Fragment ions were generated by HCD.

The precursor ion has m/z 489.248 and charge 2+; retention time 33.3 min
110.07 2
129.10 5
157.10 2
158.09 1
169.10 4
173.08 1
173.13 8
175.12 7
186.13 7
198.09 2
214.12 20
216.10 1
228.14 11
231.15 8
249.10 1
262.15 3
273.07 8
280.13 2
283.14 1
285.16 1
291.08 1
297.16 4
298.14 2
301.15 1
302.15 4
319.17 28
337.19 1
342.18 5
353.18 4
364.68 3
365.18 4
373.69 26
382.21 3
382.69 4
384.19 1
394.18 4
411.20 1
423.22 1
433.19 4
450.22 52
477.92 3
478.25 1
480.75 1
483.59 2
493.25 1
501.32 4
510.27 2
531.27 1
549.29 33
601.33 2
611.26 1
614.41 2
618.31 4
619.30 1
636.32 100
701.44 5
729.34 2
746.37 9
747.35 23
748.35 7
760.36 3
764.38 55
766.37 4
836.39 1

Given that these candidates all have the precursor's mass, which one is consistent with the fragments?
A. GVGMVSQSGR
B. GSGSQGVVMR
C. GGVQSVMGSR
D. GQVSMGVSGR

GGVQSVMGSR, candidate C.

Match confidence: 0.99
Explained peaks:
129.10 → int GV-CO
157.10 → int GV
158.09 → y1-NH3
175.12 → y1
186.13 → a3
198.09 → int QS-H2O
214.12 → b3
216.10 → int QS
228.14 → int VQ
262.15 → y2
285.16 → int GVQ
302.15 → y3-NH3
319.17 → y3
342.18 → b4
373.69 → y7-H2O^2
382.69 → y7^2
411.20 → b5-H2O
423.22 → y8-H2O^2
433.19 → y4-NH3
450.22 → y4
510.27 → b6-H2O
549.29 → y5
618.31 → y6-H2O
636.32 → y6
746.37 → y7-H2O
747.35 → y7-NH3
764.38 → y7